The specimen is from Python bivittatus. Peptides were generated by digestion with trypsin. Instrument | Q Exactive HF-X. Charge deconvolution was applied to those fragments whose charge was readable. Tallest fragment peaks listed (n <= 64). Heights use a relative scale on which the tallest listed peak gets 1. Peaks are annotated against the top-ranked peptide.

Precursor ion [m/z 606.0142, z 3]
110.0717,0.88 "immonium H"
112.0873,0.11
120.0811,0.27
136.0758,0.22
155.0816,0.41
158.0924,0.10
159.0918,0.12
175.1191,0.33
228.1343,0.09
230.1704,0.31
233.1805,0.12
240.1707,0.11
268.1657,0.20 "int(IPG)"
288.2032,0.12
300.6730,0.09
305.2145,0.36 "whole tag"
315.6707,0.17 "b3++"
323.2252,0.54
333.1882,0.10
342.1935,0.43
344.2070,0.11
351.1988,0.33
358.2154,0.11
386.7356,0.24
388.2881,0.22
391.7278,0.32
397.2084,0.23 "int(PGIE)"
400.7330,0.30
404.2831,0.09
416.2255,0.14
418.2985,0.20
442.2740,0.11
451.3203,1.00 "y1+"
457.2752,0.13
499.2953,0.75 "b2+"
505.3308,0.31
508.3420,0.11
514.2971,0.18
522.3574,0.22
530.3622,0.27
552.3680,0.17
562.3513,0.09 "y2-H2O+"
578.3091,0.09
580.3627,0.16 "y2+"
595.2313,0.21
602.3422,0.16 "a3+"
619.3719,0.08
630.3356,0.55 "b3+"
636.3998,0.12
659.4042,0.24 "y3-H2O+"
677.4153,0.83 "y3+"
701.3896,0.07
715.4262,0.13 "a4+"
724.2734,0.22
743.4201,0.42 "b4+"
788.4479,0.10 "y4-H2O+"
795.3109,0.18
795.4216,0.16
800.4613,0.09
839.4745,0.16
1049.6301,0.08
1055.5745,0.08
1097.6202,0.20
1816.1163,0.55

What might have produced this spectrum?
#1 (+304.21)-GHMIPGIEPEK(+304.21), 99%